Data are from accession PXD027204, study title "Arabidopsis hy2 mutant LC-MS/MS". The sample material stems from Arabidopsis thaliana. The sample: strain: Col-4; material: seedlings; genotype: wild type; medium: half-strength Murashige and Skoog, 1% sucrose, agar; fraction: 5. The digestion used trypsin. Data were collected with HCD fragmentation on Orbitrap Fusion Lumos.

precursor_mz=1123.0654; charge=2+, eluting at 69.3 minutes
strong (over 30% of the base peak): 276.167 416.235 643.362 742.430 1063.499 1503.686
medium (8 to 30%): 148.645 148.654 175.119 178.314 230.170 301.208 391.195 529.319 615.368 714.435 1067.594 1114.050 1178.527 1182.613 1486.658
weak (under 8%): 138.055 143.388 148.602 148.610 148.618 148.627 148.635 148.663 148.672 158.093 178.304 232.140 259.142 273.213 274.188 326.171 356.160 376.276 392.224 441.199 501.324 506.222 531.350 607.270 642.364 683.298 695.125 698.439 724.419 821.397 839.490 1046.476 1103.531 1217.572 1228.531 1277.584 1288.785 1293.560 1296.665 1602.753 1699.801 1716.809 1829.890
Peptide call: [TMT6plex]-ADLNVPLDDNQTITDDTR
Match confidence: almost certain, 99%
Modifications: a TMT 6/10/11-plex tag on the N-terminus
Molecular formula: C90[13C]4H154N25[15N]O37
Mass error: +4.0 ppm
Share of listed intensity explained: 82%
Backbone bonds with an ion: 16 of 17
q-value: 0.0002
Precursor neutral mass: 2244.116 Da
Residues the ladder does not order: T12-I13
Ion assignments:
- 158.09: y1-NH3
- 175.12: y1
- 230.17: intact tag
- 259.14: y2-NH3
- 273.21: a1
- 276.17: y2
- 301.21: b1
- 326.17: int. PLD
- 391.20: y3
- 416.24: b2
- 441.20: int. PLDD
- 501.32: a3
- 506.22: y4
- 529.32: b3
- 607.27: y5
- 615.37: a4
- 643.36: b4
- 683.30: int. PLDDNQ
- 714.44: a5
- 724.42: b5-H2O
- 742.43: b5
- 821.40: y7
- 839.49: b6
- 1046.48: y9-NH3
- 1063.50: y9
- 1067.59: b8
- 1114.05: p-H2O++
- 1178.53: y10
- 1182.61: b9
- 1293.56: y11
- 1296.67: b10
- 1486.66: y13-NH3
- 1503.69: y13
- 1602.75: y14
- 1716.81: y15
- 1829.89: y16